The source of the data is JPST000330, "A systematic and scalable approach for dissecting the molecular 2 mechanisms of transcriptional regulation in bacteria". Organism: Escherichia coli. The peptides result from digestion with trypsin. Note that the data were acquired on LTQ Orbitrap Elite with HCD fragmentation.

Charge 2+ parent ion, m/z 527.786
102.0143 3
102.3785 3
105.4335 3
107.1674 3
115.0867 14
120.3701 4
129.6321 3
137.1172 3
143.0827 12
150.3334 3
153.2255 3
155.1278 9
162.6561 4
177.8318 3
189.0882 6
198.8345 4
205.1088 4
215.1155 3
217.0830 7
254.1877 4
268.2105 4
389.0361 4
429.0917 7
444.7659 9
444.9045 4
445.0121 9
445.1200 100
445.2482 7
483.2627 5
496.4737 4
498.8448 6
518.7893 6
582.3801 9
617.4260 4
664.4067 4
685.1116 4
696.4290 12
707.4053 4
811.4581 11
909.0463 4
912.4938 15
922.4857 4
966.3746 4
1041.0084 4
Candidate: AATDNGGSLIK[Label:13C(6)15N(2)] (medium, 70%)
Neutral mass: 1053.557 Da
Interpreted peaks:
102.0143 3 unassigned
102.3785 3 unassigned
105.4335 3 unassigned
107.1674 3 unassigned
115.0867 14 a2
120.3701 4 unassigned
129.6321 3 unassigned
137.1172 3 y1-H2O
143.0827 12 b2
150.3334 3 unassigned
153.2255 3 unassigned
155.1278 9 y1
162.6561 4 unassigned
177.8318 3 unassigned
189.0882 6 unassigned
198.8345 4 unassigned
205.1088 4 unassigned
215.1155 3 unassigned
217.0830 7 unassigned
254.1877 4 unassigned
268.2105 4 y2
389.0361 4 unassigned
429.0917 7 unassigned
444.7659 9 unassigned
444.9045 4 unassigned
445.0121 9 unassigned
445.1200 100 unassigned
445.2482 7 unassigned
483.2627 5 y10-H2O^2
496.4737 4 unassigned
498.8448 6 unassigned
518.7893 6 parent-H2O^2
582.3801 9 y6
617.4260 4 unassigned
664.4067 4 unassigned
685.1116 4 unassigned
696.4290 12 unassigned
707.4053 4 unassigned
811.4581 11 unassigned
909.0463 4 unassigned
912.4938 15 y9
922.4857 4 unassigned
966.3746 4 unassigned
1041.0084 4 unassigned